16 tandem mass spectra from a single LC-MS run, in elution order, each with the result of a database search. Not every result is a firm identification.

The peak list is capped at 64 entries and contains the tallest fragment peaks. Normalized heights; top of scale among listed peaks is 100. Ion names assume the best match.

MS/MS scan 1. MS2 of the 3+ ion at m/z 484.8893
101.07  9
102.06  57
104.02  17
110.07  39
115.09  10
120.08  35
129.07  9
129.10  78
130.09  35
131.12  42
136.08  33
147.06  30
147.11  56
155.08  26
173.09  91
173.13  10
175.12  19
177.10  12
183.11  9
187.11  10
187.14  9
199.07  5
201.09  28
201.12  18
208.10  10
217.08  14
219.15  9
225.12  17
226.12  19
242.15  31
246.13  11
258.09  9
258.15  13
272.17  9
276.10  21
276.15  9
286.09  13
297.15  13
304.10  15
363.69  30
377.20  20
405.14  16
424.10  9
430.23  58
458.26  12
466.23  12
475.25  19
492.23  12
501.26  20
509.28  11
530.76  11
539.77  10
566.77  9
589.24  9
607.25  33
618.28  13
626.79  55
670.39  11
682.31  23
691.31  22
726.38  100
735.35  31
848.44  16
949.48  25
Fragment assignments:
m/z 147.11: y1
m/z 276.15: y2
m/z 377.20: y3
m/z 492.23: y4
m/z 607.25: y5
m/z 735.35: y6
m/z 848.44: y7
m/z 949.48: y8
m/z 475.25: y8^2
m/z 539.77: y9^2
m/z 626.79: y10^2
m/z 691.31: y11^2
m/z 201.09: b2
m/z 129.10: y1-H2O
m/z 130.09: y1-NH3
m/z 258.15: y2-H2O
m/z 530.76: y9-H2O^2
m/z 618.28: y10-NH3^2
m/z 682.31: y11-H2O^2
m/z 173.09: a2
m/z 405.14: int(C[Propionamide]ET)
m/z 458.26: int(TLKD)
m/z 102.06: immonium E
Ranking: {"AEC[Propionamide]ETLKDDTEK": "medium"}

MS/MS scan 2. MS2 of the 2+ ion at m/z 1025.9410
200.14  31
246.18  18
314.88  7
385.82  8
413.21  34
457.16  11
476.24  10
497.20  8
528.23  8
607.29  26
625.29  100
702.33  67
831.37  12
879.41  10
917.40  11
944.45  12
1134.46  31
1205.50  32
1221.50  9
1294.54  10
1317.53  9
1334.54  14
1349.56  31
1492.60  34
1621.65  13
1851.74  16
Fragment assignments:
m/z 246.18: y2
m/z 476.24: y4
m/z 702.33: y6
m/z 831.37: y7
m/z 1134.46: y9
m/z 1205.50: y10
m/z 1334.54: y11
m/z 1492.60: y13
m/z 1621.65: y14
m/z 1851.74: y16
m/z 200.14: b2
m/z 1349.56: b12
m/z 1317.53: y11-NH3
m/z 457.16: int(PEDD)
Ranking: {"AKTEESAEAC[Carbamidomethyl]E[Methyl]EPEDDVK": "fairly high", "AKTEESAEAC[Carbamidomethyl]EE[Methyl]PEDDVK": "very low"}
Mods: carbamidomethylation on C10 and methylation on E11
Elemental formula: C82H131N21O38S
Intensity explained: 58%

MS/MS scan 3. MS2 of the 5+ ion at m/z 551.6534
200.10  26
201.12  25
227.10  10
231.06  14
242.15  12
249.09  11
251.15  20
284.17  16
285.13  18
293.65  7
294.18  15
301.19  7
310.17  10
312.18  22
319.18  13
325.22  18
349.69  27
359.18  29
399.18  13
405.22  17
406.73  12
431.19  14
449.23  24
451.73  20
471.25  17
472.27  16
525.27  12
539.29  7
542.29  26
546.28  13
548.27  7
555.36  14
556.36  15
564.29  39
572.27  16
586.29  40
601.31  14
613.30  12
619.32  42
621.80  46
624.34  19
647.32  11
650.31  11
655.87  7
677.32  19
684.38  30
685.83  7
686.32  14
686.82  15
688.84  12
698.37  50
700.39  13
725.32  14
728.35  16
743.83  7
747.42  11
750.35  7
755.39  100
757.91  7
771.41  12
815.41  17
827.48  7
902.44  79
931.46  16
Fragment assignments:
m/z 619.32: y4
m/z 251.15: b2
m/z 399.18: b7^2
m/z 725.32: b13^2
m/z 359.18: y2-H2O
m/z 472.27: y3-H2O
m/z 601.31: y4-H2O
m/z 815.41: y7-NH3
m/z 902.44: y8-NH3
Ranking: {"LHSSPQM[Oxidation]AAQHNMVDDGSGGVEIW[Oxidation]R": "very low", "LHSSPQMAAQHNM[Oxidation]VDDGSGGVEIW[Oxidation]R": "very low"}

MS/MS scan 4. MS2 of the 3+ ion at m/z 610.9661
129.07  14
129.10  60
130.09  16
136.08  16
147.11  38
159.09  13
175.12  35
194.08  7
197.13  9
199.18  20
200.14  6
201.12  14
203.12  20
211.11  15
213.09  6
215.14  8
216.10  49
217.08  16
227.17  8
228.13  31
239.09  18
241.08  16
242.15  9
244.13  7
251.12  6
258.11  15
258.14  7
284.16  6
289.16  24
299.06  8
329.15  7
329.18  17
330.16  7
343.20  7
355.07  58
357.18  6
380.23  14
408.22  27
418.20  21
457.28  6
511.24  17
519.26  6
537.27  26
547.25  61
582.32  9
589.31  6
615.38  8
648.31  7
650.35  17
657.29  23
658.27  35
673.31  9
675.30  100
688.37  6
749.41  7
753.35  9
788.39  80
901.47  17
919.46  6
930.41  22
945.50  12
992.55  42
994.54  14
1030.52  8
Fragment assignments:
m/z 175.12: y1
m/z 289.16: y2
m/z 418.20: y3
m/z 547.25: y4
m/z 675.30: y5
m/z 788.39: y6
m/z 901.47: y7
m/z 1030.52: y8
m/z 216.10: b2
m/z 329.18: b3
m/z 673.31: b6
m/z 930.41: b8
m/z 657.29: y5-H2O
m/z 658.27: y5-NH3
m/z 329.15: y5-H2O^2
m/z 199.18: int(LL-CO)
m/z 217.08: int(DT)
m/z 227.17: int(LL)
m/z 242.15: int(QL)
m/z 258.11: int(QE)
m/z 357.18: int(LQD)
Ranking: {"SQLQDTQELLQEENR": "high"}
Mods: none
Elemental formula: C74H123N23O31
Intensity explained: 47%

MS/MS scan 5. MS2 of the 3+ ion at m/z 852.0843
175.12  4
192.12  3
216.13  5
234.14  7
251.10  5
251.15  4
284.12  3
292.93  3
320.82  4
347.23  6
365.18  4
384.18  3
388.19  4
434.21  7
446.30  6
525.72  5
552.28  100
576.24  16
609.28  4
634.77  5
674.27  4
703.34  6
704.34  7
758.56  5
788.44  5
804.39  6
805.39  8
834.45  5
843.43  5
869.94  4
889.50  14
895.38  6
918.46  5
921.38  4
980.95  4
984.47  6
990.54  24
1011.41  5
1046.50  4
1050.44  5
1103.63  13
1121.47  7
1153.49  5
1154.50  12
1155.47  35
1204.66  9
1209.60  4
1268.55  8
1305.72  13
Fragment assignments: none made
Ranking: no confident match

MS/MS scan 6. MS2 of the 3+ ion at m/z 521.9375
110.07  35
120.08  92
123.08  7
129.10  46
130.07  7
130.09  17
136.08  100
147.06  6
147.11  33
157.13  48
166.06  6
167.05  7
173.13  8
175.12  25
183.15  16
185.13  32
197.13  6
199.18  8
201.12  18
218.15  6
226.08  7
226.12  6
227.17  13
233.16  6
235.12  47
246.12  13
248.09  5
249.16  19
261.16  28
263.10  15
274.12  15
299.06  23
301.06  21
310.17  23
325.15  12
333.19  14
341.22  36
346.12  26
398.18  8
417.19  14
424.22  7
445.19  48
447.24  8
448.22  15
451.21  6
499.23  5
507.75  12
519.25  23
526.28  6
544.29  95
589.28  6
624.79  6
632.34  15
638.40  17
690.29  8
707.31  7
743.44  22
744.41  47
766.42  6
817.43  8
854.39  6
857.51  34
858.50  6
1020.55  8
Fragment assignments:
m/z 147.11: y1
m/z 310.17: y2
m/z 447.24: y3
m/z 544.29: y4
m/z 744.41: y6
m/z 1020.55: y8
m/z 346.12: b3
m/z 445.19: b4
m/z 707.31: b6
m/z 129.10: y1-H2O
m/z 130.09: y1-NH3
m/z 526.28: y4-H2O
m/z 690.29: b6-NH3
m/z 147.06: a1
m/z 417.19: a4
m/z 398.18: int(PHY)
m/z 110.07: immonium H
m/z 136.08: immonium Y
Ranking: {"C[Propionamide]GNVVYISIPHYK": "medium"}

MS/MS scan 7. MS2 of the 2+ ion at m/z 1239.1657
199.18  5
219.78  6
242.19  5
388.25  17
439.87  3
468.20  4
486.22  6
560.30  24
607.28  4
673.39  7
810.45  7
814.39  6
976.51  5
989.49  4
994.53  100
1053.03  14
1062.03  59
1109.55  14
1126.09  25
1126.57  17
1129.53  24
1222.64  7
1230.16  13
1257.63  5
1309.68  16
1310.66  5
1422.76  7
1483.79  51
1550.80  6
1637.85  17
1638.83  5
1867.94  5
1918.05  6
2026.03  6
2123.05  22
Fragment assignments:
m/z 388.25: y3
m/z 560.30: y5
m/z 673.39: y6
m/z 810.45: y7
m/z 994.53: y9
m/z 1109.55: y10
m/z 1222.64: y11
m/z 1309.68: y12
m/z 1422.76: y13
m/z 1550.80: y15
m/z 1637.85: y16
m/z 1867.94: y18
m/z 2026.03: y20
m/z 2123.05: y21
m/z 1062.03: y21^2
m/z 1126.09: y22^2
m/z 1483.79: b15
m/z 1918.05: b19
m/z 976.51: y9-H2O
m/z 1053.03: y21-H2O^2
m/z 199.18: a2
m/z 1230.16: precursor-H2O^2
m/z 242.19: int(LK)
m/z 486.22: int(PGTTE)
m/z 607.28: int(PSHIGD)
Ranking: {"ILKPGTTESGALSLDPSHIGDLQK": "high"}
Mods: none
Elemental formula: C108H181N29O37
Intensity explained: 85%

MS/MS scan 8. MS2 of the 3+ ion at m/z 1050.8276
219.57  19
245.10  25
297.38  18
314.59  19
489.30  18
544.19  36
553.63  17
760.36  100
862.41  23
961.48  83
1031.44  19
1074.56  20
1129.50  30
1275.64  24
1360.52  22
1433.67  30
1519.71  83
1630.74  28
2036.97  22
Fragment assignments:
m/z 489.30: y4
m/z 862.41: y7
m/z 961.48: y8
m/z 1074.56: y9
m/z 1275.64: y11
m/z 760.36: y13^2
m/z 1630.74: b16
m/z 245.10: int(PM[Oxidation])
m/z 544.19: int(PSDED)
Ranking: {"LSATEPSDEDTVSLNAPM[Oxidation]SNIVEEDQTIK with an M+1 precursor": "low"}

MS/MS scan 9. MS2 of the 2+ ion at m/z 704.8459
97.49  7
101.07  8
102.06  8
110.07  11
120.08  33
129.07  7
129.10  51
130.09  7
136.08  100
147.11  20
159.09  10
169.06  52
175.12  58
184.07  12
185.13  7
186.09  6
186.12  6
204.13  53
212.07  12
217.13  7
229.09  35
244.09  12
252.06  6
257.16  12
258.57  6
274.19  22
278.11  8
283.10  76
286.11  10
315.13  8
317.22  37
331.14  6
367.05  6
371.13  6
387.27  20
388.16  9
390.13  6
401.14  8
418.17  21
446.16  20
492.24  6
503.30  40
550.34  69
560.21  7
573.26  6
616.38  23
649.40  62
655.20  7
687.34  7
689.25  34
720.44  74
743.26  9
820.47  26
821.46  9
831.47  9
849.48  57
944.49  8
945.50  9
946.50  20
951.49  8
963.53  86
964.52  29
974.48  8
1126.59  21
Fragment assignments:
m/z 175.12: y1
m/z 274.19: y2
m/z 387.27: y3
m/z 550.34: y4
m/z 649.40: y5
m/z 720.44: y6
m/z 849.48: y7
m/z 963.53: y8
m/z 1126.59: y9
m/z 169.06: b2
m/z 283.10: b3
m/z 446.16: b4
m/z 560.21: b5
m/z 689.25: b6
m/z 257.16: y2-NH3
m/z 831.47: y7-H2O
m/z 945.50: y8-H2O
m/z 946.50: y8-NH3
m/z 743.26: b7-NH3
m/z 418.17: a4
m/z 184.07: int(N[Ammonia-loss]N-CO)
m/z 212.07: int(N[Ammonia-loss]N)
m/z 244.09: int(NE)
m/z 278.11: int(NY)
m/z 315.13: int(NEA)
m/z 102.06: immonium E
m/z 136.08: immonium Y
Ranking: {"AN[Ammonia-loss]NYNEAVYLVR": "low", "ANN[Ammonia-loss]YNEAVYLVR": "very low"}

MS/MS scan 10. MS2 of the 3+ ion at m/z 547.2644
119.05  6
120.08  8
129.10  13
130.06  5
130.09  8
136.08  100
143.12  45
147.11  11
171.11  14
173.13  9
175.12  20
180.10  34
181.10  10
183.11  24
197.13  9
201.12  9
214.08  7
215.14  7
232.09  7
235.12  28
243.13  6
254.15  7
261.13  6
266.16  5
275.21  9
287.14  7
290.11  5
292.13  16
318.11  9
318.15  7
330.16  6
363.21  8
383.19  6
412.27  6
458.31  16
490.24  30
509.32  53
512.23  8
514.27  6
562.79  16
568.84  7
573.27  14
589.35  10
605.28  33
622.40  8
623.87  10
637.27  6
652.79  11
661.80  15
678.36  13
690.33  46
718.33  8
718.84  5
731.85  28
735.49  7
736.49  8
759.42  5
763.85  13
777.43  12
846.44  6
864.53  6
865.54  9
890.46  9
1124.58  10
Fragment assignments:
m/z 175.12: y1
m/z 458.31: y4
m/z 589.35: y5
m/z 846.44: y7
m/z 605.28: y10^2
m/z 690.33: y12^2
m/z 763.85: y13^2
m/z 261.13: b2
m/z 318.15: b3
m/z 731.85: y13-CH4SO^2
m/z 197.13: b2-CH4SO
m/z 254.15: b3-CH4SO
Ranking: {"IM[Oxidation]GIPEDEQMGLLR and a sodium ion in place of a proton (+21.982 Da), position not fixed by the fragments": "fairly high"}

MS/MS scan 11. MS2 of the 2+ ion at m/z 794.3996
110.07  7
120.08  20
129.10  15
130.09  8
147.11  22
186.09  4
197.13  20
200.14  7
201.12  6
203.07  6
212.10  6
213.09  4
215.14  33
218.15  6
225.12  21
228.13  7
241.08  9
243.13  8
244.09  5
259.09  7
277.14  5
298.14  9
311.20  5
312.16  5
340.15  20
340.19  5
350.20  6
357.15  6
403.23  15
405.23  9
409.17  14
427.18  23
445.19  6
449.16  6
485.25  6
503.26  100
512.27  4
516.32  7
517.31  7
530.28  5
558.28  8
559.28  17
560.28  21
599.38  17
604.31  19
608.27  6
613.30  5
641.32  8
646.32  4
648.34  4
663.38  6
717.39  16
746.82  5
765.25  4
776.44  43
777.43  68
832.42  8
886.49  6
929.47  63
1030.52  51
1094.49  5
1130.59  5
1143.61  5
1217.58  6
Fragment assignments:
m/z 147.11: y1
m/z 503.26: y4
m/z 604.31: y5
m/z 717.39: y6
m/z 832.42: y7
m/z 929.47: y8
m/z 1030.52: y9
m/z 1143.61: y10
m/z 243.13: b2
m/z 445.19: b4
m/z 558.28: b5
m/z 129.10: y1-H2O
m/z 130.09: y1-NH3
m/z 485.25: y4-H2O
m/z 225.12: b2-H2O
m/z 340.15: b3-H2O
m/z 427.18: b4-H2O
m/z 641.32: b6-H2O
m/z 215.14: a2
m/z 530.28: a5
m/z 201.12: int(SI)
m/z 203.07: int(DS)
m/z 213.09: int(PD)
m/z 357.15: int(PGW[Oxidation])
Ranking: {"ELDSITPDITPGW[Oxidation]K": "low", "ELDSITPDITP[Oxidation]GWK": "very low"}

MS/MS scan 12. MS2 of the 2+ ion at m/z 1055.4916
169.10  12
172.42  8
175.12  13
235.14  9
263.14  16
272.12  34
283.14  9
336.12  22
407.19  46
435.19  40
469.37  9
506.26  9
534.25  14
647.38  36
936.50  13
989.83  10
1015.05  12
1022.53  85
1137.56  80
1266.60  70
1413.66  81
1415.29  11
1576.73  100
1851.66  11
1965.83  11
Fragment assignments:
m/z 175.12: y1
m/z 647.38: y5
m/z 1022.53: y9
m/z 1137.56: y10
m/z 1266.60: y11
m/z 1413.66: y12
m/z 1576.73: y13
m/z 272.12: b3
m/z 435.19: b4
m/z 534.25: b5
m/z 407.19: a4
m/z 506.26: a5
m/z 235.14: int(YV-CO)
m/z 263.14: int(YV)
m/z 336.12: int(GDY)
Ranking: {"VGDYVYFEN[Deamidated]SSSNPYLVR": "high"}
Mods: deamidation on N9
Elemental formula: C96H136N22O32
Intensity explained: 86%

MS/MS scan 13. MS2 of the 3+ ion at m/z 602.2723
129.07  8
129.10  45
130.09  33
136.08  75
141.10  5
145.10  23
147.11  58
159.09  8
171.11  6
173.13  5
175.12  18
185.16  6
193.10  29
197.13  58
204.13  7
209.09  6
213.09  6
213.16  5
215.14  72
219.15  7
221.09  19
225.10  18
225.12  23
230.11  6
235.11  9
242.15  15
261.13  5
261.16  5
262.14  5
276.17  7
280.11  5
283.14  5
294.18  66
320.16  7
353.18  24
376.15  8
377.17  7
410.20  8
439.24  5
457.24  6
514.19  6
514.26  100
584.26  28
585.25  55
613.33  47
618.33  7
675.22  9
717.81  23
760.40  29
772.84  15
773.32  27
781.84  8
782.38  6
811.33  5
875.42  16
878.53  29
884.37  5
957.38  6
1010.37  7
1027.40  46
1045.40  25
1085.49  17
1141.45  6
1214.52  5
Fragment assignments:
m/z 147.11: y1
m/z 294.18: y2
m/z 457.24: y3
m/z 514.26: y4
m/z 613.33: y5
m/z 760.40: y6
m/z 1085.49: y9
m/z 1214.52: y10
m/z 717.81: y12^2
m/z 781.84: y13^2
m/z 1045.40: b9
m/z 129.10: y1-H2O
m/z 130.09: y1-NH3
m/z 276.17: y2-H2O
m/z 772.84: y13-H2O^2
m/z 773.32: y13-NH3^2
m/z 225.12: b2-H2O
m/z 353.18: b3-H2O
m/z 410.20: b4-H2O
m/z 1027.40: b9-H2O
m/z 215.14: a2
m/z 193.10: int(GY-CO)
m/z 221.09: int(GY)
m/z 242.15: int(LQ)
m/z 320.16: int(VGY)
m/z 136.08: immonium Y
Ranking: {"ELQGYESTDFVGYFK and a sodium ion in place of a proton (+21.982 Da), position not fixed by the fragments": "fairly high"}

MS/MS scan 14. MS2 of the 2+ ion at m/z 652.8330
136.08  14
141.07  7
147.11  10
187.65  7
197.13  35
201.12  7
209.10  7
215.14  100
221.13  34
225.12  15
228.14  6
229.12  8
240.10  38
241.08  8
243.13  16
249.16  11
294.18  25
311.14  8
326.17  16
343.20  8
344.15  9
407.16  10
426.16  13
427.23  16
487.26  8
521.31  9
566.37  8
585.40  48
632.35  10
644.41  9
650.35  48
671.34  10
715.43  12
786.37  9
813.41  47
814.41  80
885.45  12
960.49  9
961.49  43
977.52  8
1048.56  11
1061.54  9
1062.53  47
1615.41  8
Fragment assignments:
m/z 147.11: y1
m/z 294.18: y2
m/z 521.31: y4
m/z 650.35: y5
m/z 813.41: y6
m/z 960.49: y7
m/z 1061.54: y8
m/z 243.13: b2
m/z 632.35: y5-H2O
m/z 225.12: b2-H2O
m/z 326.17: b3-H2O
m/z 215.14: a2
m/z 407.16: int(YEN)
m/z 136.08: immonium Y
m/z 814.41: y6 13C
m/z 961.49: y7 13C
Ranking: {"ELTFYENLFK with an M+1 precursor": "high"}
Mods: none
Elemental formula: C63H90N12O18
Intensity explained: 53%

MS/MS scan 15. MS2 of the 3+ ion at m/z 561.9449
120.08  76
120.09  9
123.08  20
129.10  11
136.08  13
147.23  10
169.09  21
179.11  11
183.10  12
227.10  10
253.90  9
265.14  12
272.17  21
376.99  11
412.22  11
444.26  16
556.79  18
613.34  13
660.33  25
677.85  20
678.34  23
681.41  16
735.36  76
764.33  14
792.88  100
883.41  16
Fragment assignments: none made
Ranking: unidentified

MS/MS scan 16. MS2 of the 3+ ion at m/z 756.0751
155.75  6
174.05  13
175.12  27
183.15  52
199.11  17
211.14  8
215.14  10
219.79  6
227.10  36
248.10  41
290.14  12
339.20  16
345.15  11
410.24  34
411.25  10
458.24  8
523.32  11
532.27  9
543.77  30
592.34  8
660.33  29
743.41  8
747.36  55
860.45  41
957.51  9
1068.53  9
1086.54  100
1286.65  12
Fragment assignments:
m/z 175.12: y1
m/z 290.14: y2
m/z 532.27: y4
m/z 660.33: y6
m/z 747.36: y7
m/z 860.45: y8
m/z 1086.54: y10
m/z 543.77: y10^2
m/z 1286.65: y12
m/z 248.10: b2
m/z 345.15: b3
m/z 458.24: b4
m/z 1068.53: y10-H2O
m/z 183.15: int(PI-CO)
m/z 199.11: int(PE-CO)
m/z 211.14: int(PI)
m/z 227.10: int(PE)
m/z 339.20: int(PLQ)
m/z 410.24: int(PLQA)
m/z 523.32: int(PLQAL)
Ranking: {"GW[Trp->Kynurenin]PIPLQALSLPELSGALEDR": "fairly high"}
Mods: oxidation to kynurenine on W2
Elemental formula: C102H164N26O32
Intensity explained: 89%

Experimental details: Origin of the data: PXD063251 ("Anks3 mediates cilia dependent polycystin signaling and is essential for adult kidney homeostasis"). The sample is from Mus musculus. The sample: strain: Pkd1 flox/flox; Pax8rtTA; TetOCre; material: primary kidney cell culture; extract: anti-Anks3 immunoprecipitate, 75 kDa gel band. The digest was prepared with trypsin. Instrument | Q Exactive Plus.